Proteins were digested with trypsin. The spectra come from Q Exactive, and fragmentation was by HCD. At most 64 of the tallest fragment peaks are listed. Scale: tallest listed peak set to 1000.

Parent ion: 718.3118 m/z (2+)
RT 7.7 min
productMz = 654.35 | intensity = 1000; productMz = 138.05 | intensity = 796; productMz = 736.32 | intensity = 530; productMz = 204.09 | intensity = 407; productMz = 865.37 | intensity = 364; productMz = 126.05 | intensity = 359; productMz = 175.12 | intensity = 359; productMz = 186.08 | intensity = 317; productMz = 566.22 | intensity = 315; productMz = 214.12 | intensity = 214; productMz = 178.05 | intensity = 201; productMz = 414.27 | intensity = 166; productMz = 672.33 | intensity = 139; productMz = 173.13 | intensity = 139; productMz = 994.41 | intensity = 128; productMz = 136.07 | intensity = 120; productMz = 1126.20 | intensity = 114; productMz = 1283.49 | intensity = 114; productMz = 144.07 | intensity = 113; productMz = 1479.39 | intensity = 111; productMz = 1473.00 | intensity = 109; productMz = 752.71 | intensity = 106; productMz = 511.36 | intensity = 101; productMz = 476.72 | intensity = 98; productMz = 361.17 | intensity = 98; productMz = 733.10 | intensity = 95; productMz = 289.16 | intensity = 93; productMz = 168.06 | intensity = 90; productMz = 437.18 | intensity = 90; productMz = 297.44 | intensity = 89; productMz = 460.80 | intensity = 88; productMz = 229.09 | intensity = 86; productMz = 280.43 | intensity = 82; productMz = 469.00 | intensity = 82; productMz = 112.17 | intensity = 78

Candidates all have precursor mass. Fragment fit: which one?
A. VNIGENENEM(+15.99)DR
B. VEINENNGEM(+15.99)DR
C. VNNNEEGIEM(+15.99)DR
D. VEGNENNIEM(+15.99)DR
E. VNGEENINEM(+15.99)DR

Answer: C, VNNNEEGIEM(+15.99)DR.

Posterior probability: 99%
Identified fragments:
ion	m/z
y1	175.12
b2	214.12
y3	437.18
y4	566.22
y6-CH4SO	672.33
y6	736.32
y7	865.37
y8	994.41